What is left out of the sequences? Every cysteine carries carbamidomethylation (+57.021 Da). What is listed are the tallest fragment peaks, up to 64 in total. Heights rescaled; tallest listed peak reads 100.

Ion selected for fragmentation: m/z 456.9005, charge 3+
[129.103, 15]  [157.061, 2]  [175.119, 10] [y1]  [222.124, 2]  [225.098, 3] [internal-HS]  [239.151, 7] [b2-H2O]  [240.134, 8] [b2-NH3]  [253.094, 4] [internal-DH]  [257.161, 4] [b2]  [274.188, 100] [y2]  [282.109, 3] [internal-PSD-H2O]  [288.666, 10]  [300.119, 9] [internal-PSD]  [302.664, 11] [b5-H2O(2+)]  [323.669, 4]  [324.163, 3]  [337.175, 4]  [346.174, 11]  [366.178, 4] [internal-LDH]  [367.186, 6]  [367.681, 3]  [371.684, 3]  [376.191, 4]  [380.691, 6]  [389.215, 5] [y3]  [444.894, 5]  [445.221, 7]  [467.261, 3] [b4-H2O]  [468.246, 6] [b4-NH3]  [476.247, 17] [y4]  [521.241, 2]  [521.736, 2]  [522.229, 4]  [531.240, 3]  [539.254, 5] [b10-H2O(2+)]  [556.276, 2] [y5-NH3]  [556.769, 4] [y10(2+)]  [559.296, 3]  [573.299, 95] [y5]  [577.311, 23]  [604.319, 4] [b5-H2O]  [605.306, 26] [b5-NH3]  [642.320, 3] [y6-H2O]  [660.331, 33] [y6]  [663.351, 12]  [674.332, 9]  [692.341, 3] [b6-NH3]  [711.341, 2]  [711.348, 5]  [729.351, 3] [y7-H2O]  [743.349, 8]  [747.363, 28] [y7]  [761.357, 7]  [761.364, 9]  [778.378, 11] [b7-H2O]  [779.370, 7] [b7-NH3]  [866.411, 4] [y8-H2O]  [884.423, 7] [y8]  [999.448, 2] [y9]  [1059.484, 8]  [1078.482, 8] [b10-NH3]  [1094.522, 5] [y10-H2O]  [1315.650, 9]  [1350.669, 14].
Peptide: QKLDHSSPSDVR (99%)
Mods: none | Elemental formula: C56H93N19O21 | Bond coverage: 10 of 11 | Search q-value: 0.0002 | Source protein: Serine protease K12H4.7 (LOC113496074, A0A7E5VRR0) | Location: 52-63 | Organism: Trichoplusia ni | Measured neutral mass: 1367.680 Da

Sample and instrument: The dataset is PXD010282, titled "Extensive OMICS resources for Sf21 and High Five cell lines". Species in the dataset: Spodoptera frugiperda and Trichoplusia ni. Experimental condition: strain: High Five; material: cells; extract: tryptic peptides, high pH reversed-phase prefractionated; method: MaxQuant Andromeda peak list, HCD FTMS. The peptides come from proteins digested with trypsin. Fragment m/z values are singly charged equivalents where a charge could be assigned, and as recorded otherwise.